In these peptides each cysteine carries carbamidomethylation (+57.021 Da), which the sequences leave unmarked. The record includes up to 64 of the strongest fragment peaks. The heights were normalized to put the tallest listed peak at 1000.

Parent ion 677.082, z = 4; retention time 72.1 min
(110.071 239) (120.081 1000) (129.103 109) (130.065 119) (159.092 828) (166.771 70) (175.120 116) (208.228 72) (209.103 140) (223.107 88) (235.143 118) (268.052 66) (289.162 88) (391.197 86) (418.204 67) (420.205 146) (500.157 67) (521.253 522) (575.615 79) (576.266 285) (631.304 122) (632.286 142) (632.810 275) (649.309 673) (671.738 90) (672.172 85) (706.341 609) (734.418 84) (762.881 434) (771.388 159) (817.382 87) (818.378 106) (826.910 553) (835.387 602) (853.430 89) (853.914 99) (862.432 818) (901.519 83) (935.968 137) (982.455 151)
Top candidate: HAFQTTEAQHLFLQAFWQTMNR
P(correct): 99%
Elemental formula: C123H177N35O33S
Cleavages seen: 13 of 21
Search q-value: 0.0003
Organism: Homo sapiens
Observed mass: 2704.299 Da
Termini: one end was not made by the enzyme
Marked peaks: [(175.120, "y1"), (289.162, "y2"), (420.205, "y3"), (521.253, "y4"), (649.309, "y5"), (835.387, "y6"), (418.204, "y6++"), (982.455, "y7"), (209.103, "b2"), (576.266, "b10++"), (632.810, "b11++"), (706.341, "b12++"), (762.881, "b13++"), (826.910, "b14++"), (862.432, "b15++"), (935.968, "b16++"), (631.304, "y5-H2O"), (632.286, "y5-NH3"), (817.382, "y6-H2O"), (853.430, "b15-H2O++"), (853.914, "b15-NH3++"), (110.071, "H immonium"), (120.081, "F immonium"), (159.092, "W immonium")]

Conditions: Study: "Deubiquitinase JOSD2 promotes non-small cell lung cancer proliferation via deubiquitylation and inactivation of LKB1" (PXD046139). The biological source of the sample is Homo sapiens. Experimental condition: material: cell lysate affinity pull-down. Digestion enzyme: trypsin. Instrument: Q Exactive Plus; fragmentation: HCD.